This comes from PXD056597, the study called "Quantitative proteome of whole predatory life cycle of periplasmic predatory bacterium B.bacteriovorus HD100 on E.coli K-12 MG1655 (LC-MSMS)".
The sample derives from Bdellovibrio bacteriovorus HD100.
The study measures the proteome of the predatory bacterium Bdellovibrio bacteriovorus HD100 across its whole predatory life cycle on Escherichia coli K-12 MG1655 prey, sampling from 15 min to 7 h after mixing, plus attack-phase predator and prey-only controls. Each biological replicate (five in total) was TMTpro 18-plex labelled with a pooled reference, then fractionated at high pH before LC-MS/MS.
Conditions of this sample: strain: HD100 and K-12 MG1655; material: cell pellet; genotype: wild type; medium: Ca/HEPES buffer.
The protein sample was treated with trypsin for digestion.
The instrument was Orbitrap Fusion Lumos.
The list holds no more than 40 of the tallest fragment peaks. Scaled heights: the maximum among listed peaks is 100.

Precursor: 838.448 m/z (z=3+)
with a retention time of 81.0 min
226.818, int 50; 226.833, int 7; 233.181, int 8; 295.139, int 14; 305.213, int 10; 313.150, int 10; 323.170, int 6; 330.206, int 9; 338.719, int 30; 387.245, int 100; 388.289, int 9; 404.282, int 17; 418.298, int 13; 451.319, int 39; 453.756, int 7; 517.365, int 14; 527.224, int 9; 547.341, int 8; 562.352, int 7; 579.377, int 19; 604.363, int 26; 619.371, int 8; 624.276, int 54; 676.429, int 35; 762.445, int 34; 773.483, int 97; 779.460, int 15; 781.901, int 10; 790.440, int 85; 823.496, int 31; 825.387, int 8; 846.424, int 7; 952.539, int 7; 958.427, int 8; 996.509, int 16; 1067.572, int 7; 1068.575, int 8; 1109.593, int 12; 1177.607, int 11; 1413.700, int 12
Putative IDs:
1. (tmtpro)-VLFDC(cam)GLVTHDEPFQK(tmtpro) (confidence 65%)
2. (tmtpro)-VLFDC(cam)GLVTHDEFPQK(tmtpro) (confidence 35%)
The peaks leave doubt about the order of one residue pair.
Observed mass: 2512.322 Da
Assignments for the leading candidate:
226.818, int 50 "?"; 226.833, int 7 "?"; 233.181, int 8 "?"; 295.139, int 14 "?"; 305.213, int 10 "intact tag"; 313.150, int 10 "?"; 323.170, int 6 "?"; 330.206, int 9 "?"; 338.719, int 30 "?"; 387.245, int 100 "?"; 388.289, int 9 "?"; 404.282, int 17 "b1"; 418.298, int 13 "?"; 451.319, int 39 "y1"; 453.756, int 7 "?"; 517.365, int 14 "b2"; 527.224, int 9 "?"; 547.341, int 8 "?"; 562.352, int 7 "y2-NH3"; 579.377, int 19 "y2"; 604.363, int 26 "?"; 619.371, int 8 "?"; 624.276, int 54 "?"; 676.429, int 35 "?"; 762.445, int 34 "?"; 773.483, int 97 "?"; 779.460, int 15 "b4"; 781.901, int 10 "?"; 790.440, int 85 "?"; 823.496, int 31 "y4"; 825.387, int 8 "?"; 846.424, int 7 "?"; 952.539, int 7 "y5"; 958.427, int 8 "?"; 996.509, int 16 "b6"; 1067.572, int 7 "y6"; 1068.575, int 8 "y6 iso1"; 1109.593, int 12 "b7"; 1177.607, int 11 "?"; 1413.700, int 12 "?"